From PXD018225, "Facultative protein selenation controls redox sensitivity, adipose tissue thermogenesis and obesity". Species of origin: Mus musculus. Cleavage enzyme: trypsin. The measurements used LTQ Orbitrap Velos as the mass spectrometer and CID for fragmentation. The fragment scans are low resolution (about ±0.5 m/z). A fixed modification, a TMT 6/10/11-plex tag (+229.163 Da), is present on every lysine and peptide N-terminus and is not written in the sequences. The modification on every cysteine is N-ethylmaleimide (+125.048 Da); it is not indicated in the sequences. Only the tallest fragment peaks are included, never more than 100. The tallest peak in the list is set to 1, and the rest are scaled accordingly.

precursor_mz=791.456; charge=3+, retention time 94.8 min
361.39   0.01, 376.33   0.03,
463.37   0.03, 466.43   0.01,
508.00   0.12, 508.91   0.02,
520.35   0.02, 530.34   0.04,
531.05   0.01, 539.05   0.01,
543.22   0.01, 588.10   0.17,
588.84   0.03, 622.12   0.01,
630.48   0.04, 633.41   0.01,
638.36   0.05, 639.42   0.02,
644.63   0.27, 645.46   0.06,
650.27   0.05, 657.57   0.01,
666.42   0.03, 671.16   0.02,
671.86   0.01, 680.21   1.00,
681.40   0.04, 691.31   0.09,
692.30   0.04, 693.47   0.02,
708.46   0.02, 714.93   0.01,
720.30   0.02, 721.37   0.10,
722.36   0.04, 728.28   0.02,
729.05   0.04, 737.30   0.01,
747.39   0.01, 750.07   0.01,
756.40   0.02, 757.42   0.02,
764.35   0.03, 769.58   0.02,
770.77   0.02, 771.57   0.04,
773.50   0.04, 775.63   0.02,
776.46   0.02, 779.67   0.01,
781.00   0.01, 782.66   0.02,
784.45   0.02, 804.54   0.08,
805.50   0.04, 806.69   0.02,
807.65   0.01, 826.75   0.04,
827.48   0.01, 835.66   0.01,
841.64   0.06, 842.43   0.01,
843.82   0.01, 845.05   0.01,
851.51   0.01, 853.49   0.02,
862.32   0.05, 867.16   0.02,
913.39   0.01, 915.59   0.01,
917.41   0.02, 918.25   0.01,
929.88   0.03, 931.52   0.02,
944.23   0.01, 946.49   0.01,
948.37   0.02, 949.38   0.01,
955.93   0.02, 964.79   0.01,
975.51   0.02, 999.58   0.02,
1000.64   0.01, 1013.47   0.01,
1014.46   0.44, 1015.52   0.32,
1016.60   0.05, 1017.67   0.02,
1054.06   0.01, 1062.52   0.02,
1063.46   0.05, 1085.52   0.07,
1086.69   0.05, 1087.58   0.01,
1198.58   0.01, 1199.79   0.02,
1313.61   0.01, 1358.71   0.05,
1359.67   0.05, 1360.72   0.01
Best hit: VSPHAPLQDLAPIICSK
Reliability: 99%
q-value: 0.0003; Source protein: Cordon-bleu protein-like 1 (Cobll1, Q3UMF0); Residues: 207-223; Measured neutral mass: 2371.346 Da
Peaks accounted for:
* 376.33 = y1
* 463.37 = y2
* 508.00 = y6 2+
* 530.34 = b8 2+
* 588.10 = b9 2+
* 644.63 = b10 2+
* 650.27 = b4
* 680.21 = b11 2+
* 691.31 = y3
* 692.30 = y3 isotope
* 721.37 = b5 or y10 2+
* 728.28 = b12 2+
* 804.54 = y4
* 805.50 = y4 isotope
* 841.64 = b14 2+
* 917.41 = y5
* 918.25 = y5 isotope
* 931.52 = b7
* 1014.46 = y6
* 1015.52 = y6 isotope
* 1085.52 = y7
* 1086.69 = y7 isotope
* 1358.71 = b11